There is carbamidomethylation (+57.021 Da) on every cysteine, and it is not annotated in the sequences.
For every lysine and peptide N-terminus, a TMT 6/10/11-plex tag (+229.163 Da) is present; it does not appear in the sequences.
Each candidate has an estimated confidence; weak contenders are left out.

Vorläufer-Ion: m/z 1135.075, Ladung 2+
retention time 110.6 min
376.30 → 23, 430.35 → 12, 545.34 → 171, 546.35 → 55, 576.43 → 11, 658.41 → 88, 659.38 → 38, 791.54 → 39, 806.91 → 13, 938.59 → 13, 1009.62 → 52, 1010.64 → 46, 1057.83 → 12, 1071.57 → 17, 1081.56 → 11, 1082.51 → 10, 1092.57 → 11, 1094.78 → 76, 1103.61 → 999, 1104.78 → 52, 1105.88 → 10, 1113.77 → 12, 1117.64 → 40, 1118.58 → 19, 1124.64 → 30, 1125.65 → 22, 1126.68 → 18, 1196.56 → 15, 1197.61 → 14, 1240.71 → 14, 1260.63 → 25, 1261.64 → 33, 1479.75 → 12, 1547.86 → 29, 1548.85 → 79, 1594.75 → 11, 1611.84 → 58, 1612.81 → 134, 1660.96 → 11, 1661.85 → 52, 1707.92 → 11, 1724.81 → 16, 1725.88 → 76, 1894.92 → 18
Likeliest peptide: AEDIPQM(ox)DDAFSQTVK
Probability: 99%
Formula: C92[13C]8H159N21[15N]2O34S; Calculated mass: 2268.1350 Da; Bonds covered: 8 of 15; Taxon: Mus musculus
Fragment matches:
y1	376.30
y3	576.43
y5	791.54
y6	938.59
y7	1009.62
y8	1124.64
y12	1611.84
b3	545.34
b4	658.41
b9	1260.63
b12-18	1547.86
b12-17	1548.85
a8	1117.64
b3 iso1	546.35
b4 iso1	659.38
y8 iso1	1125.65

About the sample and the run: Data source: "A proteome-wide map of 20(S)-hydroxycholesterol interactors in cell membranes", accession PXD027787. The sample was taken from Mus musculus. Conditions of this sample: strain: NIH3T3; material: cell lysate; extract: biotinylated 20(S)-hydroxycholesterol probe pulldown; method: TMT6plex labelling, real-time search. Protease: trypsin. The method of fragmentation was CID. Fragment tolerance: 0.5 m/z.